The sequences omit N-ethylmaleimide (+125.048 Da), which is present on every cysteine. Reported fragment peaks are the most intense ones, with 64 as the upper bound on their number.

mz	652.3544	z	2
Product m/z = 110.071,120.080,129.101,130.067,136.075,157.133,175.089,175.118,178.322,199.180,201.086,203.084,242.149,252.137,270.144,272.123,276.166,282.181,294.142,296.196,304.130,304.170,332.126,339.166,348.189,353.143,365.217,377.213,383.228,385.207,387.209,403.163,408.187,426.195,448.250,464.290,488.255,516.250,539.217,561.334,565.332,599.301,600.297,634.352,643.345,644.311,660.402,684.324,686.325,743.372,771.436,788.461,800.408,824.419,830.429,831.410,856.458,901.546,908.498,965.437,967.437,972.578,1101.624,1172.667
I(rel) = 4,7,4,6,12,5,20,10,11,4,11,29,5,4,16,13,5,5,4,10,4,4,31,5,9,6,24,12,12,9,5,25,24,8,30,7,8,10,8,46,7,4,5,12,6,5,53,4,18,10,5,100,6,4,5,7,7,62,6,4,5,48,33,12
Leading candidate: MAEALQVIATTR, probability 99%
Chemical formula: C55H98N16O18S; Calculated monoisotopic mass: 1302.6966 Da; Share of listed intensity explained: 68%; Backbone bonds with an ion: 11 of 11; Order not shown by the fragments: none
Peak annotations: 175.12 [y(1)+], 276.17 [y(2)+], 377.21 [y(3)+], 448.25 [y(4)+], 561.33 [y(5)+], 660.40 [y(6)+], 788.46 [y(7)+], 901.55 [y(8)+], 972.58 [y(9)+], 1101.62 [y(10)+], 1172.67 [y(11)+], 203.08 [b(2)+], 332.13 [b(3)+], 403.16 [b(4)+], 516.25 [b(5)+], 644.31 [b(6)+], 743.37 [b(7)+], 856.46 [b(8)+], 771.44 [y(7)-NH3+], 175.09 [a(2)+], 304.13 [a(3)+], 488.26 [a(5)+], 643.35 [parent-H2O++], 201.09 [int(AE)], 242.15 [int(LQ)], 272.12 [int(AEA)], 385.21 [int(AEAL)]

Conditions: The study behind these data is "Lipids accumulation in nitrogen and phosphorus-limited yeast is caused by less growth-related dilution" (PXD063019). The study's record names Yarrowia lipolytica and Rhodotorula toruloides. Sample conditions: strain: IFO0880; material: cells; method: label-free data-dependent acquisition, Orbitrap Fusion Lumos. Cleaved with trypsin. Peptide fragmentation: HCD.